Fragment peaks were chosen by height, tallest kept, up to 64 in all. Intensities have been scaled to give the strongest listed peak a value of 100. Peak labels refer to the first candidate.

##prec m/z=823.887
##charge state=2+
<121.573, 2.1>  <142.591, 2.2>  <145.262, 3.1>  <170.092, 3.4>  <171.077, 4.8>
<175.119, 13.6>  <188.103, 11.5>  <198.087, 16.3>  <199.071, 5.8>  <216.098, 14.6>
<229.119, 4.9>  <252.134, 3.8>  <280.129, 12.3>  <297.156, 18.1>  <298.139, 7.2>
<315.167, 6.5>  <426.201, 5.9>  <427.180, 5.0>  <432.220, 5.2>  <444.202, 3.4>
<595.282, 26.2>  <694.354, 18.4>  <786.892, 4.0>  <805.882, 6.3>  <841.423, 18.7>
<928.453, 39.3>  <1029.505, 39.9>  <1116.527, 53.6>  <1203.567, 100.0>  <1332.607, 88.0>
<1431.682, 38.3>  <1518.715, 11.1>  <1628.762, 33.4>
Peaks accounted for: y1 (175.12), y3 (432.22), y4 (595.28), y5 (694.35), y6 (841.42), y7 (928.45), y8 (1029.51), y9 (1116.53), y10 (1203.57), y11 (1332.61), y12 (1431.68), y13 (1518.72), b2 (216.10), b3 (315.17), b2-H2O (198.09), b2-NH3 (199.07), b3-H2O (297.16), b3-NH3 (298.14), b4-H2O (426.20), b4-NH3 (427.18), a2 (188.10), int. VE (229.12)
Best hit: QSVESSTSFVYQER, 99%
Modified residues: none
Formula: C70H107N19O27
Calculated monoisotopic mass: 1645.7584 Da
Bond coverage: 12 of 13
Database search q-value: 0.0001
Neutral mass: 1645.759 Da

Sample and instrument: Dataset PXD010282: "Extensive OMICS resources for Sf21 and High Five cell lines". Species listed for the study: Spodoptera frugiperda and Trichoplusia ni. Recorded for this sample: strain: High Five; material: cells; extract: tryptic peptides, high pH reversed-phase prefractionated; method: MaxQuant Andromeda peak list, HCD FTMS. Proteins were digested with trypsin. Fragment m/z values are singly charged equivalents where a charge could be assigned, and as recorded otherwise.